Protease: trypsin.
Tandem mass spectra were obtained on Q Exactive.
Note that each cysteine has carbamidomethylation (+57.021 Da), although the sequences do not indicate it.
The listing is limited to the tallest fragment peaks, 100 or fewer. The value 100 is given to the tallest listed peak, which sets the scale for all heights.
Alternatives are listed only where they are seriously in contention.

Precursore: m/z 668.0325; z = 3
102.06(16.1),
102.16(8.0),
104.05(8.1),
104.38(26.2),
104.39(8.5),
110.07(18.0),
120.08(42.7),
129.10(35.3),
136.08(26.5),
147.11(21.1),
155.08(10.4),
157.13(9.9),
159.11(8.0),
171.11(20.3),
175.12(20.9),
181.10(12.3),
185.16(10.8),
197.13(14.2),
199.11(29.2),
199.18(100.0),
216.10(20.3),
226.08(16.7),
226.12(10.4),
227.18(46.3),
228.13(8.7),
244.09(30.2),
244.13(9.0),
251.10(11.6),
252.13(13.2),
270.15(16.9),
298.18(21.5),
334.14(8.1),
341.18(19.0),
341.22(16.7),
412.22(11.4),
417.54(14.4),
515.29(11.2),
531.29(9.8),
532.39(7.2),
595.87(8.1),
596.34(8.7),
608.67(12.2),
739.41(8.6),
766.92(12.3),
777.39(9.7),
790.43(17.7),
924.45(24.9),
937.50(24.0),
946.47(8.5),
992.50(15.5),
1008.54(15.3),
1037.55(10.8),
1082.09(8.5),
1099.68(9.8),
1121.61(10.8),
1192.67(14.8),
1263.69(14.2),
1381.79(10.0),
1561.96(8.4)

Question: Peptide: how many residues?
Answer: Length: 19 residues.

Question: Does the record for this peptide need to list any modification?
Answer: Nope.

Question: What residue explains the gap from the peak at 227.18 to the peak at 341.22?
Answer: The residue mass of asparagine (N) is 114.04, which matches the gap of 114.04.

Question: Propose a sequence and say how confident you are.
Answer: IINEPTAAALAFGLDKTEK 99%

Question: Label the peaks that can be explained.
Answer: 102.06 immonium E | 120.08 immonium F | 129.10 y1-H2O | 147.11 y1 | 199.18 a2 | 226.12 internal TAA-H2O | 227.18 b2 | 244.13 internal TAA | 252.13 internal PTA-H2O | 270.15 internal PTA | 341.18 internal PTAA | 341.22 b3 | 412.22 internal PTAAA | 766.92 y15++ | 790.43 y7 | 937.50 y8 | 1008.54 y9 | 1121.61 y10 | 1192.67 y11 | 1263.69 y12

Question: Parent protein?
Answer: Chaperone protein DnaK (dnaK, Q7WGI4), residues 168 to 186.